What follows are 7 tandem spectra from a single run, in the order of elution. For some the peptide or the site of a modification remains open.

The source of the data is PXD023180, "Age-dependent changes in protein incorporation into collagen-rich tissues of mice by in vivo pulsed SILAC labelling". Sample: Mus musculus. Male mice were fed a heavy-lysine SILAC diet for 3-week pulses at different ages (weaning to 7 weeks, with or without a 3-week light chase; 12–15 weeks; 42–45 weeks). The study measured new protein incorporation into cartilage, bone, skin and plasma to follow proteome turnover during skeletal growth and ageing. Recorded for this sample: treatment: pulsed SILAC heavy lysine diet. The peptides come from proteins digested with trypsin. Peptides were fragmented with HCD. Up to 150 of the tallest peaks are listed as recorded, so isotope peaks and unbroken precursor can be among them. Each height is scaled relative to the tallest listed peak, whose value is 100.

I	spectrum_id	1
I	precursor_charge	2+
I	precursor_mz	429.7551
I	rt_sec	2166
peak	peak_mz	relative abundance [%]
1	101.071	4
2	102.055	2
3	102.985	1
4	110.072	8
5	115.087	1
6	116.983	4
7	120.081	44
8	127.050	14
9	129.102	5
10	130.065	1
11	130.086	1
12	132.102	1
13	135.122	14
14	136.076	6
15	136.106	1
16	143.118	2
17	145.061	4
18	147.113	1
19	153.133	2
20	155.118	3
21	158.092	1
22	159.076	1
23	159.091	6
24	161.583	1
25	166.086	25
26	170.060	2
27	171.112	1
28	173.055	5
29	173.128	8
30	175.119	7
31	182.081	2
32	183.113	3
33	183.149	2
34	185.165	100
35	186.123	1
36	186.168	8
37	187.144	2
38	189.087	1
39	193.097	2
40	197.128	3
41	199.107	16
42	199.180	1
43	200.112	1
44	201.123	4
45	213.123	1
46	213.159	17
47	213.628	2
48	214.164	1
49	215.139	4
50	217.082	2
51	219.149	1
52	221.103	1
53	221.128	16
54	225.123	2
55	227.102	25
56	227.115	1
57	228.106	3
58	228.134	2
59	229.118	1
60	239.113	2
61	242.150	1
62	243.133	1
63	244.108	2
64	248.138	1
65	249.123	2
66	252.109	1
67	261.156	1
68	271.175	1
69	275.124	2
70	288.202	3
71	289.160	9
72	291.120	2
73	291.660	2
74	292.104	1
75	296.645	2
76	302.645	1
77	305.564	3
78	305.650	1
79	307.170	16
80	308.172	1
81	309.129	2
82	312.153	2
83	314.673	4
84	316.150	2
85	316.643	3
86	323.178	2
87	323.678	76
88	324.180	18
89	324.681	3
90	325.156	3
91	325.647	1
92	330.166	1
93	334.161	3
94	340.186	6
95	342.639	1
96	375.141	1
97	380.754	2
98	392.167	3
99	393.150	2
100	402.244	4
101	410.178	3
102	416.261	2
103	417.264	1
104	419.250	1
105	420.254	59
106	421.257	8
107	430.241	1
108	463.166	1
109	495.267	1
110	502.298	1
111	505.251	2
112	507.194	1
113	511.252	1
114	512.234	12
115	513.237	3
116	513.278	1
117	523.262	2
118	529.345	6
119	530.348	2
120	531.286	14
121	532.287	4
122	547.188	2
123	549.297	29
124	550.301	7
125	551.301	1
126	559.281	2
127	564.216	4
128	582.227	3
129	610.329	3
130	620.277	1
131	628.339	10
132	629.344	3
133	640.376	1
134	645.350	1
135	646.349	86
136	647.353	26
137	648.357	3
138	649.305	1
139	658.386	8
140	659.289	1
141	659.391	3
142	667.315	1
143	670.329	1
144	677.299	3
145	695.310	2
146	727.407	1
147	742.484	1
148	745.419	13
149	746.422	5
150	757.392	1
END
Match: LSELQLR
Certainty: good, 90%
Competing matches: none in contention
Peaks accounted for: y6 (745.42), y5 (658.39), a2 (173.13), y1 (175.12), y4 (529.35), y6 iso1 (746.42), b2 (201.12), Imm-Q (101.07), y5 iso1 (659.39), b2-H2O (183.11), y2 (288.20), y3 (416.26), Imm-E (102.06), b3-H2O (312.15), y4 iso1 (530.35), y6-H2O (727.41), b3 (330.17), y1-NH3 (158.09), y5-H2O (640.38), y2-NH3 (271.18), y3 iso1 (417.26)

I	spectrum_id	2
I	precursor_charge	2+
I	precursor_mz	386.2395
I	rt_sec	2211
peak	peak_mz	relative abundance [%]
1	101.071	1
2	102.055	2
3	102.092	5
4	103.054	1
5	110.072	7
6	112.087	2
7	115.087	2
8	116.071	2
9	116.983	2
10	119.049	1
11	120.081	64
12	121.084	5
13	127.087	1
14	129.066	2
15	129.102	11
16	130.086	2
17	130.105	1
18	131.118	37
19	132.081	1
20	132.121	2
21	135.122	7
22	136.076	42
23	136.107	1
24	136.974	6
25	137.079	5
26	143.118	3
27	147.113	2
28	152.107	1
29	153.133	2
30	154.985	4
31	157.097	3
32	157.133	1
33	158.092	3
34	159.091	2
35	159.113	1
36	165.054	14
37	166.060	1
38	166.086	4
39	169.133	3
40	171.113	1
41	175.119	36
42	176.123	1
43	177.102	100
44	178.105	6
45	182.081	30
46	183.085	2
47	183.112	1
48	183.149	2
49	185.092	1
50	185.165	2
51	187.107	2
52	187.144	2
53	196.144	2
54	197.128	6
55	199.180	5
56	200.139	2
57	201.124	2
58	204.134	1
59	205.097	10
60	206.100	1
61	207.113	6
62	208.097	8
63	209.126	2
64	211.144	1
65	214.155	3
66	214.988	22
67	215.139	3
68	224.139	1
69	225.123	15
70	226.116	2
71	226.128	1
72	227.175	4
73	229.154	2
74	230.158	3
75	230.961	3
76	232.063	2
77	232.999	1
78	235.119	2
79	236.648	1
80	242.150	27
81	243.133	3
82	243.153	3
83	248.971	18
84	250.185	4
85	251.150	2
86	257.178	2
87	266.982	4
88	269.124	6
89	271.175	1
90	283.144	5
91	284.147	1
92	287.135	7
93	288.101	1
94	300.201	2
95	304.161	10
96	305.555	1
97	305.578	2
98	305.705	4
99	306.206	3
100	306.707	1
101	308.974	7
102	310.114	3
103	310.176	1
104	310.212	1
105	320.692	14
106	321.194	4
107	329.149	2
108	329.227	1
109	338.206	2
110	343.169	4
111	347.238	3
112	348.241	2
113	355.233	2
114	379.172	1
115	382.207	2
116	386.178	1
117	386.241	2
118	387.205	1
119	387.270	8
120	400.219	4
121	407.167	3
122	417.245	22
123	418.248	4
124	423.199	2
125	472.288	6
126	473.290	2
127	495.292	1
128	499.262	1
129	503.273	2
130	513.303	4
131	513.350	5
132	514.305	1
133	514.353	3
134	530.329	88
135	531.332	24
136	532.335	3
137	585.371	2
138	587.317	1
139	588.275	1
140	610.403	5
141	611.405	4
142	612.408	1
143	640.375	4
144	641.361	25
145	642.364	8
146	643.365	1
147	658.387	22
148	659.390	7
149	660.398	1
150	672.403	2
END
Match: unknown

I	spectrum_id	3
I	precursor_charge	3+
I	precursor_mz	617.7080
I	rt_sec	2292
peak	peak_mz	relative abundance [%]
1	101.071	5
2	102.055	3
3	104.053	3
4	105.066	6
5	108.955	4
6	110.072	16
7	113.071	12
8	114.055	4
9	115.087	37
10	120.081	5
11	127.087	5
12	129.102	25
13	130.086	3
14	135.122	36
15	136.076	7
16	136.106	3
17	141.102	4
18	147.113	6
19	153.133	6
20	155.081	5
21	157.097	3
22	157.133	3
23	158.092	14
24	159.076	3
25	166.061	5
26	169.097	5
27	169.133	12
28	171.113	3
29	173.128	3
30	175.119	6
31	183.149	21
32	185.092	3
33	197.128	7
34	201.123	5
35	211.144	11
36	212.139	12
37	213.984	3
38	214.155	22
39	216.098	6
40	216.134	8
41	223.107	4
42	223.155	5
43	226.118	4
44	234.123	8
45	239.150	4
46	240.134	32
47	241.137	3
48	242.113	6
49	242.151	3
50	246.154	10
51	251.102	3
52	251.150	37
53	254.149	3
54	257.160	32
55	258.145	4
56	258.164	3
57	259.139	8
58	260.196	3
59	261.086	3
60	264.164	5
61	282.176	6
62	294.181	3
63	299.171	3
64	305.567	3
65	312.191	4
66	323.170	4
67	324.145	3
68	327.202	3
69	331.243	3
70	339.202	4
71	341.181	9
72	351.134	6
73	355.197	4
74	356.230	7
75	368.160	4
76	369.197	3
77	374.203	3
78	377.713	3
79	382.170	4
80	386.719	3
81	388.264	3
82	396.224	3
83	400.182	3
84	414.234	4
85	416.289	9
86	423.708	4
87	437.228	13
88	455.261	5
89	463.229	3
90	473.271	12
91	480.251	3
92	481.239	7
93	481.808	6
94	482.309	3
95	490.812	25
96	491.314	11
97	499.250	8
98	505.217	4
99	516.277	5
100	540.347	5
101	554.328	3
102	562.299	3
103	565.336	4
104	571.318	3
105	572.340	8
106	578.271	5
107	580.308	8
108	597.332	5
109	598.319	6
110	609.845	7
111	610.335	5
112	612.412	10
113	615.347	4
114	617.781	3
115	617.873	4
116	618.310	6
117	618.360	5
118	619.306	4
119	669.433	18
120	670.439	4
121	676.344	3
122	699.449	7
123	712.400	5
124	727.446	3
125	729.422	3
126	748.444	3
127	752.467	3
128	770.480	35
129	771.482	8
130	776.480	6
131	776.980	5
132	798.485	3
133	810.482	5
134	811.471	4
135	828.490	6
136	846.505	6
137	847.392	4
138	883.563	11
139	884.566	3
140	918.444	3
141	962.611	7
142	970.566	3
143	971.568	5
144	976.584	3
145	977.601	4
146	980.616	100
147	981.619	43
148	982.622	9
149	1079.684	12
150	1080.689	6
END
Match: no peptide assigned

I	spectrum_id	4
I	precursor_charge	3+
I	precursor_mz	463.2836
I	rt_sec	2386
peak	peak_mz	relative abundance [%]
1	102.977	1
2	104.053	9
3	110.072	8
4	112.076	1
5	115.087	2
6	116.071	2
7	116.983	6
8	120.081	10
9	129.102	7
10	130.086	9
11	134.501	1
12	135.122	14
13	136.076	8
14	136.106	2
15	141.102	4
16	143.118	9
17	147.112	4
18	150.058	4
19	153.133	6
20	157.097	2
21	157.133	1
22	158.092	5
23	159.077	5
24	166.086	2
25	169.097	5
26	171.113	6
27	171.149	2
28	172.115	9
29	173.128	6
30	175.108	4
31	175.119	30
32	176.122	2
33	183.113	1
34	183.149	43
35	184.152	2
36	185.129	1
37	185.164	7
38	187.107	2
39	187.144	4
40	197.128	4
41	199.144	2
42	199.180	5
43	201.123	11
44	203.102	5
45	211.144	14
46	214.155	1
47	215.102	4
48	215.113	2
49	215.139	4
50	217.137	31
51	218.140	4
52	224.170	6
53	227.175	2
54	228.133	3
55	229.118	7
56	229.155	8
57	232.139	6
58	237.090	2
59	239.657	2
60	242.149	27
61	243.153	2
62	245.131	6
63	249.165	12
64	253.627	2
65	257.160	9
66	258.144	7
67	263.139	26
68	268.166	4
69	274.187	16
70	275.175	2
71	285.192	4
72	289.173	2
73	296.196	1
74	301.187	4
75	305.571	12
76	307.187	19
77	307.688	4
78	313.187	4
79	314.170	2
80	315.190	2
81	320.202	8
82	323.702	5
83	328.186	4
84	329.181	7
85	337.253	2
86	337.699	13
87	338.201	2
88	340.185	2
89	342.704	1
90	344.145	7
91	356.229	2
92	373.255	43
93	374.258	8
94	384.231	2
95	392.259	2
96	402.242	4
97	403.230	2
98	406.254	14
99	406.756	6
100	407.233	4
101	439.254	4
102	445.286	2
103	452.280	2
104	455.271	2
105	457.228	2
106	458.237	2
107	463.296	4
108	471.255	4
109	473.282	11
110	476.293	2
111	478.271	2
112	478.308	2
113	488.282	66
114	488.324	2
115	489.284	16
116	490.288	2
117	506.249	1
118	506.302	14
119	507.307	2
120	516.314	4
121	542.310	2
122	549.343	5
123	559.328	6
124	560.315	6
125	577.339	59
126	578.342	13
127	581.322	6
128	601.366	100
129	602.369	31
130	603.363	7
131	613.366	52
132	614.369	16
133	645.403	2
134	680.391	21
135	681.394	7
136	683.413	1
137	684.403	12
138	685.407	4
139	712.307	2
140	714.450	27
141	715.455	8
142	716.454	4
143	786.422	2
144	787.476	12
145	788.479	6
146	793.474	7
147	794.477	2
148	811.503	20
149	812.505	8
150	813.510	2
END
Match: none found

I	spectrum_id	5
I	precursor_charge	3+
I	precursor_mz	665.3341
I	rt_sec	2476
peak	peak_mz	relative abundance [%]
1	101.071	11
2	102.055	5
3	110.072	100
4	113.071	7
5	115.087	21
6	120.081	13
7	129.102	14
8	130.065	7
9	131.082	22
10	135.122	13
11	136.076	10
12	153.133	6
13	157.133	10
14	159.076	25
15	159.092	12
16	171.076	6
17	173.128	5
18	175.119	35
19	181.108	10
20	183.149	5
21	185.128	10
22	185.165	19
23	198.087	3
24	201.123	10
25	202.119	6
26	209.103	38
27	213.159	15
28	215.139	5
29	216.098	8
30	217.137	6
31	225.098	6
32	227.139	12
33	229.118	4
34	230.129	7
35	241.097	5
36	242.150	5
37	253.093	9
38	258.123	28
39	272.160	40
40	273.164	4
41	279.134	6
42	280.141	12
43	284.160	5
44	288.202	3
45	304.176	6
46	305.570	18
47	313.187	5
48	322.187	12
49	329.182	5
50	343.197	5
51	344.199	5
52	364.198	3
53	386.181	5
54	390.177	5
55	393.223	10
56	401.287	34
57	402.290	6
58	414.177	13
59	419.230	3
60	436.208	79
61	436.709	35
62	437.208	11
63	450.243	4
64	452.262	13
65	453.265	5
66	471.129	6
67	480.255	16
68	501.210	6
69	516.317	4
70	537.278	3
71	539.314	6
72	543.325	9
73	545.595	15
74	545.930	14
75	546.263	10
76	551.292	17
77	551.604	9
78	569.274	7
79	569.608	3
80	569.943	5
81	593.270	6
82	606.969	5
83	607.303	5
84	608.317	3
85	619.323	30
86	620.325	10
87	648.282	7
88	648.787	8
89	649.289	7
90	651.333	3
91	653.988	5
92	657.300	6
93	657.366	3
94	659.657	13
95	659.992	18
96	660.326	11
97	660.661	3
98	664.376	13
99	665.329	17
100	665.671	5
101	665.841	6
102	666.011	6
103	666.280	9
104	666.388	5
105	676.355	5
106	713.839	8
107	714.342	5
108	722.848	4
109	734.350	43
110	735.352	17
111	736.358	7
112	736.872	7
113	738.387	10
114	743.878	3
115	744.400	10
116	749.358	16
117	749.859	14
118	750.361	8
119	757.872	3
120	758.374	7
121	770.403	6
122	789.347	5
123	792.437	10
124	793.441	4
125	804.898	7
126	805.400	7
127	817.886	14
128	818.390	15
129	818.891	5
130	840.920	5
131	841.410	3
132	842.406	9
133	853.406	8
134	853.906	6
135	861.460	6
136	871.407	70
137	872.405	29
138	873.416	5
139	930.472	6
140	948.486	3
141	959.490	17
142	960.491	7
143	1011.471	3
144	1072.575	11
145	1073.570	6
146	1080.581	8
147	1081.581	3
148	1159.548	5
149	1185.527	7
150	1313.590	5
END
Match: unidentified
A peptide near this m/z would explain some peaks: WALSQSNPSALR/2 at m/z 665.35, with y1 (175.12), b2 (258.12), y2 (288.20), y5 (543.33), y6 (657.37), y7 (744.40), y9 (959.49), y10 (1072.58)

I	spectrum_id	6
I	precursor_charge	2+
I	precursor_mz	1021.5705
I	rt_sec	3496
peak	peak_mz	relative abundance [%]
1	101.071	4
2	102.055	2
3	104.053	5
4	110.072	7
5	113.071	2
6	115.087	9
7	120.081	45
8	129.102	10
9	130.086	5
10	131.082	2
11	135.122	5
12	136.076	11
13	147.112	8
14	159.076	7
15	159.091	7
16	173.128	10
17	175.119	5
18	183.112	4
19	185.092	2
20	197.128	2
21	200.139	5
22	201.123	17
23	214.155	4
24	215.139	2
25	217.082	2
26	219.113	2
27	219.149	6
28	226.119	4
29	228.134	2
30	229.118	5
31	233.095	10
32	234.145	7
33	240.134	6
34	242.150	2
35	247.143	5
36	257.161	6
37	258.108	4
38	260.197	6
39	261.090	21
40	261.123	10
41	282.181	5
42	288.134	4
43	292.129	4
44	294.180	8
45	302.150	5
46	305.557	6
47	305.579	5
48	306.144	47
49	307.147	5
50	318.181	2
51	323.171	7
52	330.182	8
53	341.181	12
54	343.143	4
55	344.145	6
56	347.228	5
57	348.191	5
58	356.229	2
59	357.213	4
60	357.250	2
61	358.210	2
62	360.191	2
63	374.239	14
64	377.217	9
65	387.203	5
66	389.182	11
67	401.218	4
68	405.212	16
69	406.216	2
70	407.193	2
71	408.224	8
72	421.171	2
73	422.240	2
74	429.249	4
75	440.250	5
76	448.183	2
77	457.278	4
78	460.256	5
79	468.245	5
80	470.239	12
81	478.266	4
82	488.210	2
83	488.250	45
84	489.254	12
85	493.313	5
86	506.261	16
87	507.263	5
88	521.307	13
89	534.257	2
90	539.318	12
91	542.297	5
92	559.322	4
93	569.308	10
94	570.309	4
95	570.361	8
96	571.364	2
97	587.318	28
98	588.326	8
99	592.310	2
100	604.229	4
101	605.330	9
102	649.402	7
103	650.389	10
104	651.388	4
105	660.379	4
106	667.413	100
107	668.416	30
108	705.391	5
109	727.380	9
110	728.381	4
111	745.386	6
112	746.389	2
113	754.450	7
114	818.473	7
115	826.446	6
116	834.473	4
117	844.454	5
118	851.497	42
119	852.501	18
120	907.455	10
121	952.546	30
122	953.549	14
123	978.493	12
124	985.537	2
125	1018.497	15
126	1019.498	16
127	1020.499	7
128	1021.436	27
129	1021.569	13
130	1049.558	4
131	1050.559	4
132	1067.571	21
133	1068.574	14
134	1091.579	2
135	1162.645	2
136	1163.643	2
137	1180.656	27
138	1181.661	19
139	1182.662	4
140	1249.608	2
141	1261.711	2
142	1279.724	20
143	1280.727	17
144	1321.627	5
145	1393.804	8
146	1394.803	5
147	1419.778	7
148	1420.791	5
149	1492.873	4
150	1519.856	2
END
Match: none found

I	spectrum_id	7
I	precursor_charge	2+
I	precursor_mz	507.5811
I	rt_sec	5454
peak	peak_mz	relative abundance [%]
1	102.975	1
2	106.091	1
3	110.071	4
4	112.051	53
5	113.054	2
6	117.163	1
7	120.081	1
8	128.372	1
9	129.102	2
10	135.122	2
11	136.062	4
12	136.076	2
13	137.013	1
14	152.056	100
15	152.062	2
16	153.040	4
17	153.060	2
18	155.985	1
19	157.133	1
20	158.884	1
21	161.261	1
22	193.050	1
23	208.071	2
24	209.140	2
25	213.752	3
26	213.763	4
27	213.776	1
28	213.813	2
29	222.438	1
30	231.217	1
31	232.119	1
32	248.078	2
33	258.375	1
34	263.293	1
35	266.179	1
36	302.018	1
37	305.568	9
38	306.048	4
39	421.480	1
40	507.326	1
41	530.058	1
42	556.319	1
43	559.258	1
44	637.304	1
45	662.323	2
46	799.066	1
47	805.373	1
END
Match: no peptide assigned